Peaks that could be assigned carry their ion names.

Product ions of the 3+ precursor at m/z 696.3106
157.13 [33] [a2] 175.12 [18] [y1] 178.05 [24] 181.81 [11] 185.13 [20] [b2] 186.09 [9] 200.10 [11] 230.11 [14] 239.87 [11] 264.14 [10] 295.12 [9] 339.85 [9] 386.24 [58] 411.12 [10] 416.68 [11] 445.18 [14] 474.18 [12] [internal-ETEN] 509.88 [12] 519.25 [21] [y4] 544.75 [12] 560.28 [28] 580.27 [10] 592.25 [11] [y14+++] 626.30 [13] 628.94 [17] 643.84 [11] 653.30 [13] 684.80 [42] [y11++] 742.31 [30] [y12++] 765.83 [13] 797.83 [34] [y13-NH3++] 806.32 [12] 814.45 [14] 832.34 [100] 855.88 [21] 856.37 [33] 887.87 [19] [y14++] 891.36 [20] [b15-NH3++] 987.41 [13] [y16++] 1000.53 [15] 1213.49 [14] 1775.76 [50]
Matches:
- IAQYQDGVKEM(ox)C(cam)ETENR [90%]
PTMs: oxidation on M11 and carbamidomethylation on C12 | Molecular formula: C84H135N25O33S2 | Calculated monoisotopic mass: 2085.9096 Da | Mass error: +0.2 ppm | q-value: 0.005 | Protein match: Uncharacterized protein (HWQ14_14500, A0A7H8UG22) | Protein positions: 322-338 | Neutral mass: 2085.910 Da | Stretches of unproven order: Y4-Q5, G7-E13, T14-N16

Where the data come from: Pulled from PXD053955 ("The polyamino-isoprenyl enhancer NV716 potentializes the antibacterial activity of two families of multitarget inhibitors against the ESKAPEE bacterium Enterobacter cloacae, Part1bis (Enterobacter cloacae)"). The sample derives from Enterobacter cloacae. Cleaved with trypsin. Data were collected on Q Exactive Plus. Fragment peaks have been charge-reduced to 1+ wherever their charge could be determined.